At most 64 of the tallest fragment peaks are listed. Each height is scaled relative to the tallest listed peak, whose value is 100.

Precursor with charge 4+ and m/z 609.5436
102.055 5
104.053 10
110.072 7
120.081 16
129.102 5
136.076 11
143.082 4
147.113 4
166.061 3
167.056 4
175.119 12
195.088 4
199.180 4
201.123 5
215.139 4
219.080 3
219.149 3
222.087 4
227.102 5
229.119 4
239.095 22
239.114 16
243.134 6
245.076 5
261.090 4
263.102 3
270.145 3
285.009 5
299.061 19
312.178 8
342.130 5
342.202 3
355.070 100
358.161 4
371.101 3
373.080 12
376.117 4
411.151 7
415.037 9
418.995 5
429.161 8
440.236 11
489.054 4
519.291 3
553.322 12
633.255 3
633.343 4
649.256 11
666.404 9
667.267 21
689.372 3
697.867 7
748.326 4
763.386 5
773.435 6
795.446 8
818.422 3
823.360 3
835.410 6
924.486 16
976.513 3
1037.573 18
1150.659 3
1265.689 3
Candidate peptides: {"THPEDSVGSMEDILEELLQHR": "99%"}
PTMs: none
Calculated monoisotopic mass: 2434.1435 Da
Mass error: +0.8 ppm
Neutral mass: 2434.145 Da
What each peak is: 175.119 y1 +R | 312.178 y2 +H | 440.236 y3 +Q | 553.322 y4 +L | 666.404 y5 +L | 795.446 y6 +E | 924.486 y7 +E | 1037.573 y8 +L | 519.291 y8 2+ | 1150.659 y9 +I | 1265.689 y10 +D | 633.343 y10 2+ | 697.867 y11 2+ +E | 763.386 y12 2+ +M | 835.410 y14 2+ +GS | 239.114 b2 +TH | 667.267 b6 | 823.360 b8 +VG | 649.256 b6-H2O | 748.326 b7-H2O | 342.130 internal-PED | 342.202 internal-DIL | 358.161 internal-EDI | 376.117 internal-MED | 429.161 internal-PEDS | 102.055 E immonium | 104.053 M immonium | 110.072 H immonium

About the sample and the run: Source species: Homo sapiens. Sample conditions: material: bladder tissue; method: LC-MS/MS, Q Exactive HF. Proteolytic enzyme: trypsin. Fragmentation type: HCD.